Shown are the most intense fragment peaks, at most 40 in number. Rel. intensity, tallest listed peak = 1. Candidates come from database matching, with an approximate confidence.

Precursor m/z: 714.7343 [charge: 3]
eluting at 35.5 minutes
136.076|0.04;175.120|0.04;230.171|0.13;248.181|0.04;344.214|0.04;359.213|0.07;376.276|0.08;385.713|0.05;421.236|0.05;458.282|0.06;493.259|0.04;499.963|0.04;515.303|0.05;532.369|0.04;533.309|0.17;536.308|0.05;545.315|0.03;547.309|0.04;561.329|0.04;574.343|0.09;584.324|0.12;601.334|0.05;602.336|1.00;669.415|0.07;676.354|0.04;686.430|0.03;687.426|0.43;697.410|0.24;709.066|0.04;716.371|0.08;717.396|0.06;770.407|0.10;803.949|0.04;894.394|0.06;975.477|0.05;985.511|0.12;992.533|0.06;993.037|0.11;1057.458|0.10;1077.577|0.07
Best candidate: [+229.1629]-NLSTFAVDGK[+229.1629]DC[+57.0215]K[+229.1629]
How sure: strong
Also possible: none close
PTMs: a TMT 6/10/11-plex tag on the N-terminus, a TMT 6/10/11-plex tag on K10, carbamidomethylation on C12 and a TMT 6/10/11-plex tag on K13; Molecular formula: C85[13C]12H159N20[15N]3O28S; Calculated monoisotopic mass: 2141.1759 Da; Precursor error: +2.4 ppm; Matched intensity: 15%; Bond coverage: 4 of 12; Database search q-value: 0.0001; Neutral mass: 2141.181 Da
Peaks accounted for: intact tag = 230.171, b1 = 344.214, y1 = 376.276, y5^2 = 533.309, y2 = 536.308, b11^2 = 803.949, b8 = 1077.577
Apparently also in the isolation window: [+229.1629]-M[+15.9949]ALDGQNIYNAC[+57.0215]C[+57.0215]TLR/3 at m/z 715.68, with y1 = 175.120, b3 = 561.329, b4 = 676.354, y7 = 894.394, b7 = 975.477, y8 = 1057.458

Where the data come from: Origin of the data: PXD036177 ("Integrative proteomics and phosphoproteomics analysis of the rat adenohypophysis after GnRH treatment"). The biological source of the sample is Rattus norvegicus. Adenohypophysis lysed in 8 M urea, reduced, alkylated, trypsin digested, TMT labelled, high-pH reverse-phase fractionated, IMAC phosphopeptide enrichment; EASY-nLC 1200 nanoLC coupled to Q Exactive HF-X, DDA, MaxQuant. Experimental condition: material: adenohypophysis; multiplexed conditions: negative control and GnRH (gonadorelin) treated. Proteins were digested with trypsin. Fragmentation was carried out by HCD.